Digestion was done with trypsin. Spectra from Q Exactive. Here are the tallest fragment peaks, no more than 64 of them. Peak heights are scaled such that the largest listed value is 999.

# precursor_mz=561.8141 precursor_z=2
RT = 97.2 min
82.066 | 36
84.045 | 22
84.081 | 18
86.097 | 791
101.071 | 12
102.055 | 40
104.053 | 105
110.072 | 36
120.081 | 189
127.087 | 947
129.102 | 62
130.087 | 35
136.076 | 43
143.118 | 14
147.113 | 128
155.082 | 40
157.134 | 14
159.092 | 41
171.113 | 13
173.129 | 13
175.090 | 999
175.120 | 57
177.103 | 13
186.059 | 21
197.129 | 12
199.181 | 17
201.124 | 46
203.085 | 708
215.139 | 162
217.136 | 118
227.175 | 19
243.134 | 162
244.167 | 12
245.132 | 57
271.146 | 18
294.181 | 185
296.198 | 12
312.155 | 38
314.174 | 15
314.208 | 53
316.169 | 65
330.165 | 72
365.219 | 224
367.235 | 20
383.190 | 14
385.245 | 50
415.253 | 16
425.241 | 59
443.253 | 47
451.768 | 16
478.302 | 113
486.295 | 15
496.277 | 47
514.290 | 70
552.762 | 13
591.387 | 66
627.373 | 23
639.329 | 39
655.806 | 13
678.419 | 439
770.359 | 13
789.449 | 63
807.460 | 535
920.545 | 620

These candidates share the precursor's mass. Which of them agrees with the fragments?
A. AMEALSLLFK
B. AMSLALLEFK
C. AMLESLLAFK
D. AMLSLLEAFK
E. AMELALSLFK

Option C.

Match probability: 0.99
Peak annotations: {"imm(E-H2O)": 84.045, "imm(K-NH3)": 84.081, "imm(L/I)": 86.097, "imm(E)": 102.055, "imm(M)": 104.053, "imm(F)": 120.081, "y1-H2O": 129.102, "y1-NH3": 130.087, "y1": 147.113, "int. SL-CO": 173.129, "a2": 175.090, "int. LL-CO": 199.181, "int. SL": 201.124, "b2": 203.085, "int. LE-CO": 215.139, "int. ML-CO": 217.136, "int. LL": 227.175, "int. LE": 243.134, "int. ML": 245.132, "y2": 294.181, "y5^2+": 296.198, "int. LES-H2O": 312.155, "int. SLL": 314.208, "b3": 316.169, "int. LES": 330.165, "y3": 365.219, "int. SLLA": 385.245, "int. LESL": 443.253, "y8-H2O^2+": 451.768, "y4": 478.302, "y5": 591.387, "y6": 678.419, "y7-H2O": 789.449, "y7": 807.460, "y8": 920.545}